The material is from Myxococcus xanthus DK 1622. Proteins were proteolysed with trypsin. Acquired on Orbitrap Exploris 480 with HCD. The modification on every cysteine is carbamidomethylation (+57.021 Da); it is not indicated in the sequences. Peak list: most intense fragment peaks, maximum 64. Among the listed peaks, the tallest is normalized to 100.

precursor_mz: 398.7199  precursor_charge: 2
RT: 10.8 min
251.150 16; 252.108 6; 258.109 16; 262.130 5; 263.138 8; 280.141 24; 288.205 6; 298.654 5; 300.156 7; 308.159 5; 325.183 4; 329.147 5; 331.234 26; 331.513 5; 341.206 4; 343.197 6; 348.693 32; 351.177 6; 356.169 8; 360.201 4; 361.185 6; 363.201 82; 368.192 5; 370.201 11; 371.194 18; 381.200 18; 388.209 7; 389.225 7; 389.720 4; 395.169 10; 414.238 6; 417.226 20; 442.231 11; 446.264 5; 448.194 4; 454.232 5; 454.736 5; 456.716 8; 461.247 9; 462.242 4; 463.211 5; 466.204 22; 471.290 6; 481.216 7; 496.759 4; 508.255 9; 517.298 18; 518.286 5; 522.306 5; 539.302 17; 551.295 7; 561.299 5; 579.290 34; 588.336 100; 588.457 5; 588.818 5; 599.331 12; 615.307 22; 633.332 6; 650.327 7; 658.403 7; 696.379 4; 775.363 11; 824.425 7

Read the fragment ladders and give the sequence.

The neutral mass calculated from the precursor m/z 398.7199 and charge 2+ is 795.425 Da.

y fragments, read from the C-terminus, starting with one water and one proton (19.018):
y 331.234: +312.216 = a gap consistent with R + R
y 446.264: +115.030 = D
y 517.298: +71.034 = A
y 588.336: +71.038 = A
Going from the last y ion to the whole peptide (MH+): 208.10 = tentatively A + H, order unknown

b ions read from the N-terminal end; the starting point is a proton (1.007):
b 280.141: +279.134 = a gap, not read here
b 351.177: +71.036 = A
b 466.204: +115.027 = D
b 579.290: +113.086 = L/I
b 650.327: +71.037 = A
(MH+ - H2O) less the final b ion: 128.09 = K

What the steps support is [208.10]AADLAK; they leave the rest open. I and L are not distinguished.

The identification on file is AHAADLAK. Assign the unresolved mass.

AH weighs 208.096, for the gap of 208.10.
Calculated mass 795.424 Da; observed 795.425 Da.

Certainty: almost certain
Ion assignments:
| m/z | ion |
|---|---|
| 588.34 | y6 |
| 363.20 | y7(2+) |
| 579.29 | b6 |
| 331.23 | y3 |
| 280.14 | b3 |
| 466.20 | b5 |
| 371.19 | internal-AADL |
| 517.30 | y5 |
| 258.11 | internal-AAD |
| 395.17 | internal-HAAD |
| 551.30 | a6 |
| 650.33 | b7 |
| 300.16 | internal-ADL |
| 351.18 | b4 |
| 262.13 | b3-H2O |
| 446.26 | y4 |
| 448.19 | b5-H2O |